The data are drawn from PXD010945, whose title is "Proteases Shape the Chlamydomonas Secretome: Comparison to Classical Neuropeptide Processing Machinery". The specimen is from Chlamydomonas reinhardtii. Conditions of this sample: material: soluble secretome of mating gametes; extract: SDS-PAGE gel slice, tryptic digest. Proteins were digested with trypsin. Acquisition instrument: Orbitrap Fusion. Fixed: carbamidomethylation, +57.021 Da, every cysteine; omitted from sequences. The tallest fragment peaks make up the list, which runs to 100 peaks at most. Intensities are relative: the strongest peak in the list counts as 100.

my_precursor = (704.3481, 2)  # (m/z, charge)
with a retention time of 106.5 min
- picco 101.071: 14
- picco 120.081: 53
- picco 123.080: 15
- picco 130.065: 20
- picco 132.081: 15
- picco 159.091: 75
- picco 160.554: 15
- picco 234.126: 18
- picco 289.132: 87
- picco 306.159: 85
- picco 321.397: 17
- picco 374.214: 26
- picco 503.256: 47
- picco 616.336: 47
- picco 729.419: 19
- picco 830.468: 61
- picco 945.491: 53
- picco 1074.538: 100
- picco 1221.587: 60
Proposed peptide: WFEDTLLEAQR
How sure: 0.99
Chemical formula: C64H94N16O20; Share of listed intensity explained: 77%
Fragment ions:
1074.538: y_9+
306.159: a_2+
159.091: Imm-W
830.468: y_7+
1221.587: y_10+
945.491: y_8+
120.081: Imm-F
616.336: y_5+
503.256: y_4+
374.214: y_3+
729.419: y_6+
101.071: Imm-Q